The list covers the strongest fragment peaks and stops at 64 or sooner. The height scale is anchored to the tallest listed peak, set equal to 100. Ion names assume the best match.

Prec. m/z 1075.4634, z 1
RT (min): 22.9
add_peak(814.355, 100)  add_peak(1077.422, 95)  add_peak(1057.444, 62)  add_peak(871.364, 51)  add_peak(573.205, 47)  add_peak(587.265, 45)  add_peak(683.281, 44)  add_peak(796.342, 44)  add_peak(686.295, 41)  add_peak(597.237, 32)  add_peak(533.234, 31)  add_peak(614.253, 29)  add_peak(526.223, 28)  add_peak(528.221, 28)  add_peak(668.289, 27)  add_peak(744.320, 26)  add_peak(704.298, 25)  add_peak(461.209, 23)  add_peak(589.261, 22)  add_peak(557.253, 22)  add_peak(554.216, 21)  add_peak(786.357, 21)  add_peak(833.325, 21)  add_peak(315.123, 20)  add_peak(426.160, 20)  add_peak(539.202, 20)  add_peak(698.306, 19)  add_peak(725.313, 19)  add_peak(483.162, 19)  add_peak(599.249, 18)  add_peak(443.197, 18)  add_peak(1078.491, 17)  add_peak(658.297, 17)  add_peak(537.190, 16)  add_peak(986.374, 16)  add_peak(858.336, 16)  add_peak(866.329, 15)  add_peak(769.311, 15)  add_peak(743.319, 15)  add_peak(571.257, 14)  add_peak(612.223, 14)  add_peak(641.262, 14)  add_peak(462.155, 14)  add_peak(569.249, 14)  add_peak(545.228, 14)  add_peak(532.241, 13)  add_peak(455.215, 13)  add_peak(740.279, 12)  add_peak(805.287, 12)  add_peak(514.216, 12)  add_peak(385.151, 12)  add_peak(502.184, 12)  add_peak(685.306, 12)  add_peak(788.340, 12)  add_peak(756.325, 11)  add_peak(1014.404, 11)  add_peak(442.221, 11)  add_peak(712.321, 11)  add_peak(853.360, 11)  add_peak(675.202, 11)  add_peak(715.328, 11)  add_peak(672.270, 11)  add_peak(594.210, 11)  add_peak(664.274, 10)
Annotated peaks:
m/z 461.209: y5
m/z 532.241: y6
m/z 589.261: y7
m/z 704.298: y8
m/z 833.325: y9
m/z 686.295: b7
m/z 743.319: b8
m/z 814.355: b9
m/z 871.364: b10
m/z 526.223: b5-H2O
m/z 597.237: b6-H2O
m/z 668.289: b7-H2O
m/z 725.313: b8-H2O
m/z 796.342: b9-H2O
m/z 853.360: b10-H2O
m/z 658.297: a7
m/z 715.328: a8
m/z 786.357: a9
m/z 1057.444: precursor-H2O
m/z 315.123: internal-DGAA
First choice: LEEDGAAGAGW, 99%
Share of listed intensity explained: 41%; Bonds covered: 9 of 10; Source protein: Metal transporter CNNM3 (CNNM3, Q8NE01); Protein positions: 38-48; Order taken from the database: L1-E2

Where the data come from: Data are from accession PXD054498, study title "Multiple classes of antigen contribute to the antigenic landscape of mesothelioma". Taxonomy: Homo sapiens. Recorded for this sample: material: pleural effusion cells; clinical group: epithelioid malignant pleural mesothelioma; extract: HLA class I peptides (W6/32 immunoprecipitation). No enzymatic digestion preceded the measurement of these peptides. Recorded on Bruker Daltonics timsTOF series.